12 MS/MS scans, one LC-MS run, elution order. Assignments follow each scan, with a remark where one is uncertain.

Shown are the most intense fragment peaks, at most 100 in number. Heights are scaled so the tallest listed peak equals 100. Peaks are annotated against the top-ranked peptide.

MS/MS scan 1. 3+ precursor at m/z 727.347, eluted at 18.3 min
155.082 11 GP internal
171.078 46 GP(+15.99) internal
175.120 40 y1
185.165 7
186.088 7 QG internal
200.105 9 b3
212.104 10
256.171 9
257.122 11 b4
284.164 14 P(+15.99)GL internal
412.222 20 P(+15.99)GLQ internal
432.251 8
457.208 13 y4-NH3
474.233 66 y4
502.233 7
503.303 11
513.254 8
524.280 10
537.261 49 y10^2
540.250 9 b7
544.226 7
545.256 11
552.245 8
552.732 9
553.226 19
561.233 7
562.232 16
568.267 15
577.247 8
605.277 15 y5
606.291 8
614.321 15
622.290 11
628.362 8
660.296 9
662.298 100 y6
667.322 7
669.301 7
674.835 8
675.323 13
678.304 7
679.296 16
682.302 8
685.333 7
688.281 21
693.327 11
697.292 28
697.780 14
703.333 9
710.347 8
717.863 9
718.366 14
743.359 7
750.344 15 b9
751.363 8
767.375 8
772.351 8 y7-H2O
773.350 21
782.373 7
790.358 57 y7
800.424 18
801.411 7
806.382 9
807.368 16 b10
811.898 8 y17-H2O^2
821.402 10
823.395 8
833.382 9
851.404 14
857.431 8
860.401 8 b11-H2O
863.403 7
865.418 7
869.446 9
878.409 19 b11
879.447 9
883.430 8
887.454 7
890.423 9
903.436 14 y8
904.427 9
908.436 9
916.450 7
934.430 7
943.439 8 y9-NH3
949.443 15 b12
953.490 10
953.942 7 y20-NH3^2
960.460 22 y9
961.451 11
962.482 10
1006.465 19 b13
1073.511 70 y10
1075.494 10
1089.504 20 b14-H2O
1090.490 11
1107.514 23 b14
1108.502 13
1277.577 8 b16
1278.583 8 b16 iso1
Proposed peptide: GAAGP(+15.99)P(+15.99)GPP(+15.99)GAAGTP(+15.99)GLQGMP(+15.99)GER
Chance of being right: 50%
Alternative assignments: GAAGPP(+15.99)GP(+15.99)P(+15.99)GAAGTP(+15.99)GLQGMP(+15.99)GER (20%)
The doubt is over which residue is modified.

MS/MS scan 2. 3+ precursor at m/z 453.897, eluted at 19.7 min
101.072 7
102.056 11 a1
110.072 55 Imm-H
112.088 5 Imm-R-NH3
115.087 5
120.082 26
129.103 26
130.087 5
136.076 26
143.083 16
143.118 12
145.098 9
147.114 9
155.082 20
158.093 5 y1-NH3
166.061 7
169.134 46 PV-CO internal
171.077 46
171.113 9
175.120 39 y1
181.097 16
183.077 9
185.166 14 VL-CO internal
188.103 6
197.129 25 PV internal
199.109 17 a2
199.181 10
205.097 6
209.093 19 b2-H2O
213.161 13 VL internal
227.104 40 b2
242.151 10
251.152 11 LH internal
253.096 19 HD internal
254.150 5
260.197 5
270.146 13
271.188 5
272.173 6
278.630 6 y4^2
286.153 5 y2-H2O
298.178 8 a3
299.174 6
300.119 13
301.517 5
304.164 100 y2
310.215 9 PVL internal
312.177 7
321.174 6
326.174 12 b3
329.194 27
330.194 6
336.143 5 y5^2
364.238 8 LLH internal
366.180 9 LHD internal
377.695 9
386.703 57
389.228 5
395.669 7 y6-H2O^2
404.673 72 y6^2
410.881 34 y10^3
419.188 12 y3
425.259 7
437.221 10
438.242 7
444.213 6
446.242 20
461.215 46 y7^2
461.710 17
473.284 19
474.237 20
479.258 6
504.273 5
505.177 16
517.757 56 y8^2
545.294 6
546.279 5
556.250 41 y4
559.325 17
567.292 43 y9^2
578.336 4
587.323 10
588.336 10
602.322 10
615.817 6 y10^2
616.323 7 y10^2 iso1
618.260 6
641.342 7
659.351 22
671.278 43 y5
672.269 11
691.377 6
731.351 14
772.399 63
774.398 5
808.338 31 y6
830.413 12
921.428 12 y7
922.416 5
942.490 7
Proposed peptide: (+27.99)-TPVLLHDHDER
Chance of being right: 75%
Alternative assignments: T(+27.99)PVLLHDHDER (10%)
The doubt is over which residue is modified.
From protein: Aminoacylase-1 (ACY1, Q03154)
Residues: 368-378
Taxon: Homo sapiens

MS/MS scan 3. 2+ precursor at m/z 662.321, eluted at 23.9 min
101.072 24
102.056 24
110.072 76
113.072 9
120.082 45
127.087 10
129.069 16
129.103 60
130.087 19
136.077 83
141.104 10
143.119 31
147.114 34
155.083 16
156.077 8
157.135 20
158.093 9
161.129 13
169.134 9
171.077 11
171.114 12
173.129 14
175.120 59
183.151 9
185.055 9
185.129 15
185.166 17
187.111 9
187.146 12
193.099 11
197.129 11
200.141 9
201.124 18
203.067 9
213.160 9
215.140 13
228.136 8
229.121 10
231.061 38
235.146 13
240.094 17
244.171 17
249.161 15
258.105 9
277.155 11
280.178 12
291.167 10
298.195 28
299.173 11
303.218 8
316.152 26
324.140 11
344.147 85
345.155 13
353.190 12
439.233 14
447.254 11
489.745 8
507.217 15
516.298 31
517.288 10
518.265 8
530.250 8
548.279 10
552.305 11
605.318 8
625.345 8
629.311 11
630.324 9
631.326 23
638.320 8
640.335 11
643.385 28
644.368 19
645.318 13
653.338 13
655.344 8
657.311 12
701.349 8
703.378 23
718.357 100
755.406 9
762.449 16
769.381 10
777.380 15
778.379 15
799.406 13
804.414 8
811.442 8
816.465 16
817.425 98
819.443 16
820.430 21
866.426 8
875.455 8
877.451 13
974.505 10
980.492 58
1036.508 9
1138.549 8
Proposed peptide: not identified

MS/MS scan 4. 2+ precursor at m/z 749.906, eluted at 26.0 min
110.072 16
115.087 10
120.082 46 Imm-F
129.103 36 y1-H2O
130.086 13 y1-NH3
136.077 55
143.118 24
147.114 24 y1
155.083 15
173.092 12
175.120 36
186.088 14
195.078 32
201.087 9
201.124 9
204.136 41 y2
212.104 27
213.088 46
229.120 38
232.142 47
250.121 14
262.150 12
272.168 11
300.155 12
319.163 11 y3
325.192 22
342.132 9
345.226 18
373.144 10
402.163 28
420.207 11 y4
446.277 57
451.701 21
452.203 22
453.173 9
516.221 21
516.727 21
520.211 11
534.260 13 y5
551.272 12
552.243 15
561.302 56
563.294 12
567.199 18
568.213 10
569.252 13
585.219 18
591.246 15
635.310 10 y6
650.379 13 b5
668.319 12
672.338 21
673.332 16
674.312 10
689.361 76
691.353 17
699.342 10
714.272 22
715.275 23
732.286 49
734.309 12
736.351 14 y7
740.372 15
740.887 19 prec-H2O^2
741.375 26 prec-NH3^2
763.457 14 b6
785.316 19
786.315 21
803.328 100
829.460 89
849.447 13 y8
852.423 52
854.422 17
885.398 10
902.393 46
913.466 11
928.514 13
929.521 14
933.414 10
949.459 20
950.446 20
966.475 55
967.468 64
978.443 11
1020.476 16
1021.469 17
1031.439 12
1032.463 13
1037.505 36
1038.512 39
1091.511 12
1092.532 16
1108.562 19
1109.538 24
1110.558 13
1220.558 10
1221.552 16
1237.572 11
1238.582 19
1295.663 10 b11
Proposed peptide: K(+14.02)FFNVLTTNTDGK
Chance of being right: 35%
Alternative assignments: n/a

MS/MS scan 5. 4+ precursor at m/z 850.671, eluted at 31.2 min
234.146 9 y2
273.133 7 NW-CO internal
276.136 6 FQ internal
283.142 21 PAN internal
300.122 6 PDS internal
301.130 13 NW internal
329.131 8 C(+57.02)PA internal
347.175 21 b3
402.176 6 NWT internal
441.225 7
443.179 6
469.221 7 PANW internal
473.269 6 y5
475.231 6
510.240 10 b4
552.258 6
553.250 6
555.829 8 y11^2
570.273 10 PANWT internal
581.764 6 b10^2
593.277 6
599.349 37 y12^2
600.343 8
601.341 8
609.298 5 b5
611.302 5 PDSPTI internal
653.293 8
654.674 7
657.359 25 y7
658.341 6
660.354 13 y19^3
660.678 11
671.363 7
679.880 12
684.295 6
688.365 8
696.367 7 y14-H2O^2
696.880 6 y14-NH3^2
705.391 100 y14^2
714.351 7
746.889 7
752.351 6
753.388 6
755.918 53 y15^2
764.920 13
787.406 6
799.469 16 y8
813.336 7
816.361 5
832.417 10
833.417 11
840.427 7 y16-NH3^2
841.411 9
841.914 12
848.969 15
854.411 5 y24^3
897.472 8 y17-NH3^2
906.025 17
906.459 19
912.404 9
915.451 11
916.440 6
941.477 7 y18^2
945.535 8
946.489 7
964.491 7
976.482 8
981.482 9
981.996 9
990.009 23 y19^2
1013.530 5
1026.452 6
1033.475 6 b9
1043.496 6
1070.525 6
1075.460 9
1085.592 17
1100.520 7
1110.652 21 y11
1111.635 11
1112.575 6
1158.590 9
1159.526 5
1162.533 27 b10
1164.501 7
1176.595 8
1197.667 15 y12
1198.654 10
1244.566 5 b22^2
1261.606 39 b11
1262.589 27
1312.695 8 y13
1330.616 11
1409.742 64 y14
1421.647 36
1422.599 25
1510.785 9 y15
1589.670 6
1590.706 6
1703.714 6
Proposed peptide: AFQYVETHGEVC(+57.02)PANWTPDSPTIK(+14.02)PSPAASK
Chance of being right: 90%
Alternative assignments: n/a
Explained intensity: 53%
From protein: Thioredoxin-dependent peroxide reductase, mitochondrial (PRDX3, P30048)
Residues: 218-248
Taxon: Homo sapiens
Stretches of unproven order: A1-Q3, E6-T7, H8-G9, A14-W16, P21-T22, P25-S26, P27-A29, S30-K31

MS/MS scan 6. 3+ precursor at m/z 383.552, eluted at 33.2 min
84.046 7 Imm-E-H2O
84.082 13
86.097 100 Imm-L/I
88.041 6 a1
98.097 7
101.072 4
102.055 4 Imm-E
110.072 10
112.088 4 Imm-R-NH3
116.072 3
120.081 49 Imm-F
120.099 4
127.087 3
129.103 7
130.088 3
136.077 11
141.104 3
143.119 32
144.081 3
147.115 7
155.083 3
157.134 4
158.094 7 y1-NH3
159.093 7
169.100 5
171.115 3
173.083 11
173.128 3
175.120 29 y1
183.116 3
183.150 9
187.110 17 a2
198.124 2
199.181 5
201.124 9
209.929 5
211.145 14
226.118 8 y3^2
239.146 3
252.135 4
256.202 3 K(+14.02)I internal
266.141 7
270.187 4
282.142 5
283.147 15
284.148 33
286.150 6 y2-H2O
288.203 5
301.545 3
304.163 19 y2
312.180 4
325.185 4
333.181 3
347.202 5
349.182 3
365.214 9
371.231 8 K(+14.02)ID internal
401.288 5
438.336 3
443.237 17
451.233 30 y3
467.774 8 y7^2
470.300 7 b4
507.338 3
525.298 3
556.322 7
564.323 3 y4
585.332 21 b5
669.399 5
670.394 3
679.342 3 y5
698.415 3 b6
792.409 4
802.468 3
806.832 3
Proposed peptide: DVK(+14.02)IDLFER
Chance of being right: 85%
Alternative assignments: n/a
Explained intensity: 49%
From protein: Prenylcysteine oxidase 1 (PCYOX1, Q9UHG3)
Residues: 60-68
Taxon: Homo sapiens
Stretches of unproven order: D1-V2, K3-I4

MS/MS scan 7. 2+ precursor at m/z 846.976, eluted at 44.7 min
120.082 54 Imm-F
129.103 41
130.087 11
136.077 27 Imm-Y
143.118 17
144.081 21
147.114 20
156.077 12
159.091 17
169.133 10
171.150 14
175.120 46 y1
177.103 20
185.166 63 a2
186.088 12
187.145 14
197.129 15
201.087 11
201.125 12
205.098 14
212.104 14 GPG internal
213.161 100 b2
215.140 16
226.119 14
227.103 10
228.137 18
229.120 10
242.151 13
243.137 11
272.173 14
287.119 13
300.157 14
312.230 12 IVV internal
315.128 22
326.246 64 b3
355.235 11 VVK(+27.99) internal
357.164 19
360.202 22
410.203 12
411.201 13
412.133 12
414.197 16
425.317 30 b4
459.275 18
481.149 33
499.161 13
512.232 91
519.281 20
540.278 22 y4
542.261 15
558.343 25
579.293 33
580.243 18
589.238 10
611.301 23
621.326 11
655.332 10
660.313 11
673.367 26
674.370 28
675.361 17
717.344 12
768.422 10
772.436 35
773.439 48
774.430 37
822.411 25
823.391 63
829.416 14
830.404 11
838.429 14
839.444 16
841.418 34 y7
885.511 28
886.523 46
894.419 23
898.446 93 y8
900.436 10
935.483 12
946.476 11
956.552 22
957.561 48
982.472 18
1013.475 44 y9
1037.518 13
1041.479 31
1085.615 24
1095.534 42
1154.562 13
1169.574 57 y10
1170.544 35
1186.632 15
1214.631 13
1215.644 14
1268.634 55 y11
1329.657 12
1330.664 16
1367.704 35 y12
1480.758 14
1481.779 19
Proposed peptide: VIIVVK(+27.99)DGPGFYTTR
Chance of being right: 90%
Alternative assignments: n/a
Explained intensity: 31%
From protein: Trifunctional enzyme subunit alpha, mitochondrial (HADHA, P40939)
Residues: 535-549
Taxon: Homo sapiens
Stretches of unproven order: V1-I2, P9-F11, Y12-T14

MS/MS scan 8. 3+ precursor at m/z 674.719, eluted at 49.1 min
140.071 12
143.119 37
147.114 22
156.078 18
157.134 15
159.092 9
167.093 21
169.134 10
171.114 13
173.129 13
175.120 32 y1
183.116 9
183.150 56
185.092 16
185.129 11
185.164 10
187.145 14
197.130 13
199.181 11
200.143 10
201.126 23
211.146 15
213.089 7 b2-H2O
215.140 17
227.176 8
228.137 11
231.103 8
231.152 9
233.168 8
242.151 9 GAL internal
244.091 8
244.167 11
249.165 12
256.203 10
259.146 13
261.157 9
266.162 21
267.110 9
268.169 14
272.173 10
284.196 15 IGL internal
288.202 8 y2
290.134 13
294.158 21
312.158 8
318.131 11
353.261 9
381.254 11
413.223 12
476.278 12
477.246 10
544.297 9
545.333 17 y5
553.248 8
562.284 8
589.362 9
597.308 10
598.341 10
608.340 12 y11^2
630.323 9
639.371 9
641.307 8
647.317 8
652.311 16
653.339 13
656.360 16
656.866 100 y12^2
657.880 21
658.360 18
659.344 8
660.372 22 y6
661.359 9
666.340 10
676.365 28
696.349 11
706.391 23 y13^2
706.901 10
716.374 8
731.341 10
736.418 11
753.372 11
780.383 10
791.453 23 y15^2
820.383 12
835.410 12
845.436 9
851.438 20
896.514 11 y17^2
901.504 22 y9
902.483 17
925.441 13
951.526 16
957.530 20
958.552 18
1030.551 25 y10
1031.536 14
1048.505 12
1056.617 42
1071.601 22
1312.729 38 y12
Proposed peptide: ETPIGLVPK(+57.02)EGALDLSGLR
Chance of being right: 65%
Alternative assignments: ETPIGLVPKE(+57.02)GALDLSGLR (5%)
The doubt is over which residue is modified.

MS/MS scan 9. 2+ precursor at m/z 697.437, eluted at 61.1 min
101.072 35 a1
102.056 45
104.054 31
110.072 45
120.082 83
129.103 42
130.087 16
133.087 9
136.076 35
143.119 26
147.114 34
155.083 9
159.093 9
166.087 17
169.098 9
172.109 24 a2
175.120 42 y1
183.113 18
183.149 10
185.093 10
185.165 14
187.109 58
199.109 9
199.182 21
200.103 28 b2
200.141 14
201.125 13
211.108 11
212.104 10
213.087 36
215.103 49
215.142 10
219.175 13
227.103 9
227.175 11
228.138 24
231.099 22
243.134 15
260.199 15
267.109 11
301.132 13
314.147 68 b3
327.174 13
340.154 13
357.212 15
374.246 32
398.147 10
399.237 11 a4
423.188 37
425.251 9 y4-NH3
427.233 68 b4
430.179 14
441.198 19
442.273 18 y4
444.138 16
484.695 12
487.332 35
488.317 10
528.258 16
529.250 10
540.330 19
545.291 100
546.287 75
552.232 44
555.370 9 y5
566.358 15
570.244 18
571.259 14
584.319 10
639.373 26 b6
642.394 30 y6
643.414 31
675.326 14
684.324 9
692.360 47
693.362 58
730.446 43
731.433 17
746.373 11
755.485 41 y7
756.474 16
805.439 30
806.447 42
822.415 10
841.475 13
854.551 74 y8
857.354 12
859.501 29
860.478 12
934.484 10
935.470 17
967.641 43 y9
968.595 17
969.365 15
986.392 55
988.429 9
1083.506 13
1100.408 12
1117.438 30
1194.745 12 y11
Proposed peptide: (+57.02)-AANLIVLSLPVAR
Chance of being right: 75%
Alternative assignments: n/a

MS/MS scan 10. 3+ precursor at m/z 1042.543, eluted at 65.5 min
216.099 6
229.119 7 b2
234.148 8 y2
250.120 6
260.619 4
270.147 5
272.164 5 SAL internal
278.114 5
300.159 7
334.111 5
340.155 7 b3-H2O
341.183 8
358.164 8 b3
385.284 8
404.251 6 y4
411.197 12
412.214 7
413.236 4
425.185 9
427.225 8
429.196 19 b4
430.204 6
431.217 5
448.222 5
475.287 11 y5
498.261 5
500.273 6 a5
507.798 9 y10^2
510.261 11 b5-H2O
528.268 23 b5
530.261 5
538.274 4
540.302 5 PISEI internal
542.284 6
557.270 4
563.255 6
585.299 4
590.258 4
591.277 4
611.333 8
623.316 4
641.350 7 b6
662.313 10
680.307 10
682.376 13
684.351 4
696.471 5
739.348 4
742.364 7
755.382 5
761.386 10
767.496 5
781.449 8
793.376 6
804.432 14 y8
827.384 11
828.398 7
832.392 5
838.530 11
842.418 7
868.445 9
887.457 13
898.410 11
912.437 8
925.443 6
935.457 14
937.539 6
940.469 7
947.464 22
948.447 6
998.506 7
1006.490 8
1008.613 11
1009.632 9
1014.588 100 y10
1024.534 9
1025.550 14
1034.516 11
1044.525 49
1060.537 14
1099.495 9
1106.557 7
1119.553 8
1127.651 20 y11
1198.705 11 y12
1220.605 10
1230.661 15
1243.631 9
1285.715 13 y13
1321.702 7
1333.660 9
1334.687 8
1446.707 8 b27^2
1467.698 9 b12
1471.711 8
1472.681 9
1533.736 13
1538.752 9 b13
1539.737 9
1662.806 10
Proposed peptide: EVEAVIPDH(+57.02)C(+57.02)IFASNTSALPISEIAAVSK
Chance of being right: 65%
Alternative assignments: EVEAVIPD(+57.02)HC(+57.02)IFASNTSALPISEIAAVSK (5%)
The doubt is over which residue is modified.

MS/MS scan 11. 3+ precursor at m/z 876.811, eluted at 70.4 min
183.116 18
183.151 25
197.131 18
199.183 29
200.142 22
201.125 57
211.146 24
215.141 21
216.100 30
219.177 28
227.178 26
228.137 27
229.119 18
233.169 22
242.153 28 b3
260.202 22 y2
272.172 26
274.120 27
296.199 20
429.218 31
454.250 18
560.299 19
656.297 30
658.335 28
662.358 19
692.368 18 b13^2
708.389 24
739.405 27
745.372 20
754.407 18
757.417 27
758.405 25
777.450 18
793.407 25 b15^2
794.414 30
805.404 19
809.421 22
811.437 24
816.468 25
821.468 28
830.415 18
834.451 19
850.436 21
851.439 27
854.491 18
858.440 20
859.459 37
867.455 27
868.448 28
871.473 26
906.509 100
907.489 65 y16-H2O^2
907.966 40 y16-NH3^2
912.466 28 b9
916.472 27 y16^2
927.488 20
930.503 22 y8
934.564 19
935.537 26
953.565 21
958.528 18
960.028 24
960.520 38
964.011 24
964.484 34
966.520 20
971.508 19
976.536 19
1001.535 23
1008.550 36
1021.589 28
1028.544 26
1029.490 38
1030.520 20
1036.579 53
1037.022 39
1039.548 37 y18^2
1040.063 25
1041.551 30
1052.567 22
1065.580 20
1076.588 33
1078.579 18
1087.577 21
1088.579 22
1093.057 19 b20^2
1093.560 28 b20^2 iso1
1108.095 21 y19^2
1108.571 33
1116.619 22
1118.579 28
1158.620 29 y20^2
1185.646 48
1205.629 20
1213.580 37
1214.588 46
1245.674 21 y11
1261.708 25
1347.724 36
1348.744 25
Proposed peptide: AGIATHFVDSEK(+14.02)LAMLEEDLLALK
Chance of being right: 25%
Alternative assignments: AGIATHFVDSE(+14.02)KLAMLEEDLLALK (10%)
The doubt is over which residue is modified.

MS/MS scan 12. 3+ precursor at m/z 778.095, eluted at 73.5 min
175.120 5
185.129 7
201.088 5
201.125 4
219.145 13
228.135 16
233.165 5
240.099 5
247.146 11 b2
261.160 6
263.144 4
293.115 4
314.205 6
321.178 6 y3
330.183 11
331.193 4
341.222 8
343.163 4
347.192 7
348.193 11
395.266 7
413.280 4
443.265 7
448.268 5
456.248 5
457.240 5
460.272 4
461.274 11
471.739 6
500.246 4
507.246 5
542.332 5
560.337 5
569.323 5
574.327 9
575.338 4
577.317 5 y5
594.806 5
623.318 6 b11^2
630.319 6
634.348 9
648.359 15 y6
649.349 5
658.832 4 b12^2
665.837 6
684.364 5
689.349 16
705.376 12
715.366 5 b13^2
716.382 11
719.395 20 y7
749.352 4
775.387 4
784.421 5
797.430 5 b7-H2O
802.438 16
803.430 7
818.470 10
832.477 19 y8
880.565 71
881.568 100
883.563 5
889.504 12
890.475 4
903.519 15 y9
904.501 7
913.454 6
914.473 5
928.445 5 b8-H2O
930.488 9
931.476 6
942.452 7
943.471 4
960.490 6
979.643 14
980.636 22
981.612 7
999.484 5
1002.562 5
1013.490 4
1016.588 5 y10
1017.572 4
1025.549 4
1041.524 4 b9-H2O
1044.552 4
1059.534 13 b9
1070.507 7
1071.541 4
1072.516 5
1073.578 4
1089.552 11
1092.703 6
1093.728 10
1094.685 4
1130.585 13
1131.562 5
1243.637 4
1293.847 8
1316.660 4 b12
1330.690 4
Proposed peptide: VFPDKEVMLDAALALAAE(+14.02)ISSK
Chance of being right: 40%
Alternative assignments: n/a

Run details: Sampled organism(s): Homo sapiens. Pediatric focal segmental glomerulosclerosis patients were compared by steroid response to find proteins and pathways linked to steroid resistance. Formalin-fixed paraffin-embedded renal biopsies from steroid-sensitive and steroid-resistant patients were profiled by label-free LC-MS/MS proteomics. Recorded for this sample: material: kidney biopsy, formalin-fixed paraffin-embedded; clinical group: focal segmental glomerulosclerosis (children). For digestion, trypsin was used. These are HCD spectra acquired on Q Exactive HF.